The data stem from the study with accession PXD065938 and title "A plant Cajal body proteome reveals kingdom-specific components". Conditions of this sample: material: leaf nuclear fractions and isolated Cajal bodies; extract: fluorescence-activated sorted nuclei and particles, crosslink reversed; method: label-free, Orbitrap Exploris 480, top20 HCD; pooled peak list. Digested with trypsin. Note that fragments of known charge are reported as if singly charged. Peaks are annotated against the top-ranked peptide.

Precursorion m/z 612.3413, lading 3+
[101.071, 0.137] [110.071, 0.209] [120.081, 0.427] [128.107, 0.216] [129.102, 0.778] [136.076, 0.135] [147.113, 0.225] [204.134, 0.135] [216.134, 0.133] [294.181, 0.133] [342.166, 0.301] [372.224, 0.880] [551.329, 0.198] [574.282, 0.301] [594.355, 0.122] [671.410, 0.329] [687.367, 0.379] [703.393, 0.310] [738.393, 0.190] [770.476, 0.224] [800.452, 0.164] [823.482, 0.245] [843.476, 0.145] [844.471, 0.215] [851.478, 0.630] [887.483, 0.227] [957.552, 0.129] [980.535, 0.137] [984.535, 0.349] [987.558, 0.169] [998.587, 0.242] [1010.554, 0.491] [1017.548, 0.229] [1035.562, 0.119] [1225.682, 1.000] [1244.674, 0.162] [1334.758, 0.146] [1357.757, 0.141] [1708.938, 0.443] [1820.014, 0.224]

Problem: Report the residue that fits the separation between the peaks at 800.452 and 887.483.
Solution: That is a gap of 87.031, so it matches serine (S) (residue mass 87.032).

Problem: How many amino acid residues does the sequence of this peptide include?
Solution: A total of 18 residues.

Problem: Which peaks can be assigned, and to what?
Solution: y1 +K (147.113) | y4 +PGA (372.224) | y6 +SD (574.282) | y7 +L (687.367) | y8 +L (800.452) | y9 +S (887.483) | y10 +P (984.535) | y17++ (844.471) | b7 (738.393) | b8 +L (851.478) | b10 +PS (1035.562) | y1-H2O (129.102) | b10-H2O (1017.548) | a8 (823.482) | H immonium (110.071) | F immonium (120.081)

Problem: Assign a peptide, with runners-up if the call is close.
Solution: FPVHSLGLPSLLSDPGAK (confidence 0.99)

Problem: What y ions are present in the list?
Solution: y1, y4, y6, y7, y8, y9, y10 and y17.

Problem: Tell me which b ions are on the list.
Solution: b7, b8 and b10.

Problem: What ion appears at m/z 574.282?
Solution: m/z 574.282 is labelled y6, which refers to the last 6 residues (SDPGAK), charge 1+.

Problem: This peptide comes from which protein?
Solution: ATPase family AAA domain-containing protein At1g05910 isoform X1 (LOC104220859, A0A1U7VYS6, Nicotiana sylvestris), residues 726 to 743; it is shared, with other genes numbering 2.